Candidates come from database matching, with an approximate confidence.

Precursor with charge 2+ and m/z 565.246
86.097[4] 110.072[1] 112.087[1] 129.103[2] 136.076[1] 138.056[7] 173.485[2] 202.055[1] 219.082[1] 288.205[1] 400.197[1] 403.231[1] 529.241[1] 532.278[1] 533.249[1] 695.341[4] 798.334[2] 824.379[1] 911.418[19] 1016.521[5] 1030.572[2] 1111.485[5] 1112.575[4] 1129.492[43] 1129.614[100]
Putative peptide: AM(ox)SEYEDRL
Reliability: 0.99
Close rivals: none
Mods: oxidation on M2
Theoretical neutral mass: 1128.4757 Da
Share of listed intensity explained: 37%
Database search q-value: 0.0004
From protein: Zinc finger homeobox protein 3 (ZFHX3, Q15911)
Protein positions: 2882-2890
Stretches of unproven order: A1-M2, R8-L9
Marked peaks:
mz,ion
86.097,Imm-L/I
112.087,Imm-R-NH3
136.076,Imm-Y
219.082,b2
288.205,y2
403.231,y3
532.278,y4
533.249,precursor-CH4SO²⁺
695.341,y5
824.379,y6
911.418,y7
1129.492,precursor

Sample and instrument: The sample was prepared from Homo sapiens. Sample details: run type: fraction series; strain: SK-N-MC expressing HLA-A*02:01; material: cells; health: Ewing sarcoma; treatment: untreated; extract: HLA class I peptides (bb7.2 immunoprecipitation); fraction: 6. Digestion: none; peptides measured without protease treatment. MS instrument: Orbitrap Fusion.